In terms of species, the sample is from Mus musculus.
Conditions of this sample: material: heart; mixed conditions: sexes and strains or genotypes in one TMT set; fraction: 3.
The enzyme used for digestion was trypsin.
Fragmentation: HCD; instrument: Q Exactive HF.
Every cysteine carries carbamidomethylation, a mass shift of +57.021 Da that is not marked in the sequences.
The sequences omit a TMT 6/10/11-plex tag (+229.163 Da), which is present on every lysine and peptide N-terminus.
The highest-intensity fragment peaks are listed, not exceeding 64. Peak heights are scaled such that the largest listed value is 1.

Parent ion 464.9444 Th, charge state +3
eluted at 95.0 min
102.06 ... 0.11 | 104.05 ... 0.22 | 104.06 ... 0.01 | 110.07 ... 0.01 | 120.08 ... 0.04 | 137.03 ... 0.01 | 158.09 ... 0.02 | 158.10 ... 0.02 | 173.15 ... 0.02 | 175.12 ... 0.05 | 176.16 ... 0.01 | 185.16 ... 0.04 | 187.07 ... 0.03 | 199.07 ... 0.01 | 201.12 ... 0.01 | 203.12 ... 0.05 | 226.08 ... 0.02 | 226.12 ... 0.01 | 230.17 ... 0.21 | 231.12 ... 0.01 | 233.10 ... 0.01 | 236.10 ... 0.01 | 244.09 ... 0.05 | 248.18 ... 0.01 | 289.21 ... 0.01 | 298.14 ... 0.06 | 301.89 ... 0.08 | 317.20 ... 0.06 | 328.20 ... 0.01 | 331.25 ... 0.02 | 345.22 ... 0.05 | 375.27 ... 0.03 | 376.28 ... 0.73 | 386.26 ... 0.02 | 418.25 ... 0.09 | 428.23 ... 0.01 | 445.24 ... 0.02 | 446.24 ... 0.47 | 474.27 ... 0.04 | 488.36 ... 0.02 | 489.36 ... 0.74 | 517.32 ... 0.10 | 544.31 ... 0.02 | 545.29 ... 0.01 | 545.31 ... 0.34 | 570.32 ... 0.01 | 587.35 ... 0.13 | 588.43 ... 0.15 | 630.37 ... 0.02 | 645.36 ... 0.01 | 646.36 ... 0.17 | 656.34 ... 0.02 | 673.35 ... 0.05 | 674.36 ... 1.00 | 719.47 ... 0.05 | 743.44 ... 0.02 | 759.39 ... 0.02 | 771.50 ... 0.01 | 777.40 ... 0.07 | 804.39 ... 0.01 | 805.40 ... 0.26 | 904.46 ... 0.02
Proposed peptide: SEVEMVIK
Reliability: 99%
Also possible: nothing close
Modified residues: only the fixed ones
Molecular formula: C56[13C]8H111N11[15N]2O18S
Explained intensity: 82%
Backbone bonds with an ion: 7 of 7
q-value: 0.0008
From protein: Dystrophin (Dmd, P11531)
Residues: 1519-1526
Order not fixed by the main ion series: none
Fragment annotation: [(674.36, "b_4"), (489.36, "y_2"), (376.28, "y_1"), (446.24, "b_2"), (545.31, "b_3"), (805.40, "b_5"), (104.05, "M immonium"), (230.17, "intact tag"), (646.36, "a_4"), (588.43, "y_3"), (102.06, "E immonium"), (517.32, "a_3"), (418.25, "a_2"), (777.40, "a_5"), (317.20, "b_1"), (203.12, "internal MV-CO"), (719.47, "y_4"), (656.34, "b_4-H2O"), (904.46, "b_6"), (289.21, "a_1"), (231.12, "internal MV"), (428.23, "b_2-H2O")]